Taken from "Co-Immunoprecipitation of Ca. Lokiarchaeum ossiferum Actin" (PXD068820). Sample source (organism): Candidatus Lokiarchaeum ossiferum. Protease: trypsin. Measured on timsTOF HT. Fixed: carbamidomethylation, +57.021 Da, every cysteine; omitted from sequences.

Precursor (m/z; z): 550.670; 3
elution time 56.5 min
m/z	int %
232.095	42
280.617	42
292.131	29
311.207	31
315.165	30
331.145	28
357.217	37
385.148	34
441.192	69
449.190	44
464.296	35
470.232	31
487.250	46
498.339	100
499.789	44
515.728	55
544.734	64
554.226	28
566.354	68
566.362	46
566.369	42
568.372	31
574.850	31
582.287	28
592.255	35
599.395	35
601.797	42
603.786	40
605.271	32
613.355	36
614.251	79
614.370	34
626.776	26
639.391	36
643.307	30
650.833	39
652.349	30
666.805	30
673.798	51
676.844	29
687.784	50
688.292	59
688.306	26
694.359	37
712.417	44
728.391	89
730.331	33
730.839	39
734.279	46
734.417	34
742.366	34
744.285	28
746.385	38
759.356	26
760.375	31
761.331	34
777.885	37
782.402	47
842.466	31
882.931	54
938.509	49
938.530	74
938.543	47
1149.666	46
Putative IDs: {"IIFKPLPIDDPILR": "high, 90%"}
Elemental formula: C80H132N18O19 | Calculated monoisotopic mass: 1648.9916 Da | Share of listed intensity explained: 13% | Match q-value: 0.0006 | Species: Candidatus Lokiarchaeum | Precursor neutral mass: 1648.988 Da | Order not shown by the fragments: F3-P5, P7-I8, P11-R14
Fragment assignments: [(498.339, "y4"), (728.391, "y6"), (938.530, "y8"), (712.417, "y12^2"), (599.395, "b5")]